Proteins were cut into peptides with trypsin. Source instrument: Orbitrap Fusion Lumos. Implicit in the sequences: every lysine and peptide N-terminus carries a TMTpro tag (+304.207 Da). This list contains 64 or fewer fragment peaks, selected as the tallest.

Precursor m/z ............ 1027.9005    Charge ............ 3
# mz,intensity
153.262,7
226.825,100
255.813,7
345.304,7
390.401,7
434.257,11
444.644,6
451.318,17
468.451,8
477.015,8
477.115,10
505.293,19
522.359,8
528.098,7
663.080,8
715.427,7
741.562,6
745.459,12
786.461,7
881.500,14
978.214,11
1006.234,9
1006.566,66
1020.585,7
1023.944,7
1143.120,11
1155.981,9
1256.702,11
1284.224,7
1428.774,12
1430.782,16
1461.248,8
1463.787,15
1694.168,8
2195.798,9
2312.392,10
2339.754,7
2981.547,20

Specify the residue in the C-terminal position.
The residue is lysine (K).

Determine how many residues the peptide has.
A total of 19 residues.

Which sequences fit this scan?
{"EAPLAIELDHDKVMNM(ox)QAK": "85%", "EAPLAIELDHDKVM(ox)NMQAK": "15%"}

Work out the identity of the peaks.
451.318: y1, 522.359: y2, 434.257: b1, 505.293: b2, 715.427: b4, 786.461: b5, 1256.702: b9, 1020.585: b13++, 1143.120: b15++, 1006.566: precursor-CH4SO+++

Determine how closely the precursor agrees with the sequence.
Calc. m/z 1027.9013, error -0.8 ppm.